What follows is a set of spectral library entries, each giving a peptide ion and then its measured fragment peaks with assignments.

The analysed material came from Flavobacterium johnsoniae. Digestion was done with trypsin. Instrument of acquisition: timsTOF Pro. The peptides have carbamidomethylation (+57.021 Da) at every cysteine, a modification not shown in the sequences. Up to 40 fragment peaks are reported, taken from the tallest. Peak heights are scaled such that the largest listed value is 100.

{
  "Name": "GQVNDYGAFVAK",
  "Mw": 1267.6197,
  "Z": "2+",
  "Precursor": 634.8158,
  "mzs": [285.156, 399.206, 440.200, 452.178, 464.283, 497.203, 504.175, 519.766, 525.262, 535.321, 542.277, 568.270, 575.244, 577.258, 592.345, 595.781, 597.292, 613.745, 625.822, 649.307, 653.298, 660.256, 668.255, 741.289, 743.315, 755.410, 767.342, 870.434, 950.432, 968.468, 984.480, 995.469, 1065.539, 1075.522, 1083.530, 1084.551, 1234.594, 1241.466, 1251.601, 1269.632],
  "intensities": [7, 6, 5, 5, 9, 8, 6, 5, 8, 9, 7, 7, 7, 7, 48, 5, 5, 6, 7, 5, 8, 8, 6, 5, 5, 37, 7, 29, 5, 6, 100, 7, 8, 5, 49, 8, 10, 8, 26, 17],
  "assignment": ["b3", "", "", "", "y4", "b5-NH3", "", "", "", "y5", "y10^2+", "", "", "", "y6", "", "", "", "", "", "", "b6-NH3", "", "", "", "y7", "", "y8", "", "", "y9", "", "y10-H2O", "", "", "", "", "", "", ""]
}
Conf.: 0.99

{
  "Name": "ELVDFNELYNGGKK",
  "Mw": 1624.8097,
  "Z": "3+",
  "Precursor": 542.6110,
  "mzs": [215.139, 389.253, 439.220, 456.895, 459.214, 475.230, 478.205, 486.260, 503.292, 506.194, 533.751, 570.242, 577.294, 585.301, 589.325, 610.332, 634.312, 648.342, 649.329, 655.354, 659.369, 666.358, 692.348, 755.288, 772.370, 779.444, 802.440, 829.369, 859.446, 869.447, 908.485, 1005.500, 1022.525, 1110.531, 1170.600, 1180.558, 1213.492, 1266.613, 1284.625, 1394.630],
  "intensities": [7, 22, 12, 7, 8, 9, 14, 11, 30, 11, 10, 8, 9, 10, 9, 8, 10, 7, 17, 10, 10, 100, 19, 7, 8, 72, 7, 14, 16, 19, 16, 21, 74, 7, 46, 27, 7, 26, 85, 18],
  "assignment": ["a2", "y4", "b4-H2O", "", "", "", "", "y5-NH3", "y5", "", "", "", "", "y10^2+", "", "", "y11-NH3^2+", "", "y6-NH3", "", "", "y6", "y12^2+", "", "", "y7", "", "b7-H2O", "", "", "y8", "y9-NH3", "y9", "", "", "", "", "y11-H2O", "y11", ""]
}
Conf.: 0.99